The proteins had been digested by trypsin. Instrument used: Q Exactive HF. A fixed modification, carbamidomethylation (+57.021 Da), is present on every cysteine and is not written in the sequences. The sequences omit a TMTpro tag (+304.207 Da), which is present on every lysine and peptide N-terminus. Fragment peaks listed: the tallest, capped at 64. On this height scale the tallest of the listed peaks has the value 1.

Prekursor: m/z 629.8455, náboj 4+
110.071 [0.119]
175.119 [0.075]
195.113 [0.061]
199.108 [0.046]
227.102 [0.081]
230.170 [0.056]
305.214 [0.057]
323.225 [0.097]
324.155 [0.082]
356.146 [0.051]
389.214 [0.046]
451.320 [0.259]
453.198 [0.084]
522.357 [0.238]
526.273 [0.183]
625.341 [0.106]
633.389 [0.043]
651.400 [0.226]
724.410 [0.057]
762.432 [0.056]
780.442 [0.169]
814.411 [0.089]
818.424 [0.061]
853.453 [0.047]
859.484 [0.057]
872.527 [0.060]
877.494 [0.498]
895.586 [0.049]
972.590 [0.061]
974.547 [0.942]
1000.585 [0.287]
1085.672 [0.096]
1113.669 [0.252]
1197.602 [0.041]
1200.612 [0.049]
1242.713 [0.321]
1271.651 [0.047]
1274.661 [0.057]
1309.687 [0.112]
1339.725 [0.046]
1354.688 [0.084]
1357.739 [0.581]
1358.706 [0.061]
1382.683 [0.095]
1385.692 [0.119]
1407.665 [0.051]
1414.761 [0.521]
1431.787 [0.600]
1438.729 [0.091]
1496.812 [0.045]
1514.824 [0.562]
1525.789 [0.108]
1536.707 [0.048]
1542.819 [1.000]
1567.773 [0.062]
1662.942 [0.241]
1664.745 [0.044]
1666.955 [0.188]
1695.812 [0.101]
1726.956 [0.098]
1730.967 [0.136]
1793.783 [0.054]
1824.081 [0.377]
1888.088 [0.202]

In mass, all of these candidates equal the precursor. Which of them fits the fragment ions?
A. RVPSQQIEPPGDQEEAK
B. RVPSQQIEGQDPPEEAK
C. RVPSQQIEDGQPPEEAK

Result: C, RVPSQQIEDGQPPEEAK.

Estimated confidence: near certain, 99%
Marked peaks: 451.320: y1, 522.357: y2, 651.400: y3, 780.442: y4, 877.494: y5, 974.547: y6, 1274.661: y9, 872.527: b5, 1000.585: b6, 1113.669: b7, 1242.713: b8, 1357.739: b9, 1414.761: b10, 1542.819: b11, 633.389: y3-H2O, 762.432: y4-H2O, 859.484: y5-H2O, 1385.692: y10-H2O, 814.411: y12-NH3++, 1339.725: b9-H2O, 1525.789: b11-NH3, 972.590: a6, 1085.672: a7, 1514.824: a11, 625.341: p-H2O++++, 195.113: int PP, 199.108: int PE-CO, 227.102: int PE, 324.155: int PPE, 356.146: int PEE, 453.198: int PPEE, 305.214: cleaved tag